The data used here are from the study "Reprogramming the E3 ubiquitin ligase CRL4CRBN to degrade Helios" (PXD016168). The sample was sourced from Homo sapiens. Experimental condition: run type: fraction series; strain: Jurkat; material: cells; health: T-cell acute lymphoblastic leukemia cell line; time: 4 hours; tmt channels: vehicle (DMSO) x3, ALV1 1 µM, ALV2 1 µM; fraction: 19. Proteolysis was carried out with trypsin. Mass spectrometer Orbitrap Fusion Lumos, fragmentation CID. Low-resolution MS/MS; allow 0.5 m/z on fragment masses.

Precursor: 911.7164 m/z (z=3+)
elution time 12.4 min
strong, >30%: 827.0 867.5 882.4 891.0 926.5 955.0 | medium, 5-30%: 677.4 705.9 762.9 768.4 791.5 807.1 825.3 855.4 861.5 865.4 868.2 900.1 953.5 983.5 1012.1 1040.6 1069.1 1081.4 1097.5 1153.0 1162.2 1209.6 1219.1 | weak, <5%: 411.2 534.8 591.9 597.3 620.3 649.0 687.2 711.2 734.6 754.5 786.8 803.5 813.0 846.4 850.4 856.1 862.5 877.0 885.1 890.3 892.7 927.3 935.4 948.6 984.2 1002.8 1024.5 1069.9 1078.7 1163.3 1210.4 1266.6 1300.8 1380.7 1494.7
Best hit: [+229.1629]-TDNAGDQHGGGGGGGGGAGAAGGGGGGENYD
Posterior probability: 99%
PTMs: a TMT 6/10/11-plex tag on the N-terminus
Formula: C103[13C]4H158N37[15N]O47
Bonds covered: 19 of 30
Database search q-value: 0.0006
Protein: Heterogeneous nuclear ribonucleoprotein L (HNRNPL, P14866)
Position in protein: 63-93
Species: Homo sapiens
Observed mass: 2732.127 Da
Specificity: one end was not made by the enzyme
Fragment matches:
926.5 → b21 2+
891.0 → b20 2+
827.0 → b18 2+
882.4 → y10
955.0 → b22 2+
1219.1 → b29 2+
1162.2 → b28 2+
1069.1 → b26 2+
1012.1 → b24 2+
953.5 → y11
1081.4 → y13
983.5 → b23 2+
855.4 → b19 2+
1040.6 → b25 2+ or a8
677.4 → b13 2+
762.9 → b16 2+
1153.0 → b28-H2O 2+
1209.6 → y15
825.3 → y9
705.9 → b14 2+
865.4 → y10-NH3
768.4 → y8
791.5 → b17 2+
711.2 → y7
591.9 → b10 2+
803.5 → b6
1024.5 → y12
734.6 → b15 2+
411.2 → y3
620.3 → b11 2+
597.3 → y5
846.4 → b19-H2O 2+
1266.6 → y16
1210.4 → y15 isotope
534.8 → b8 2+
1494.7 → y20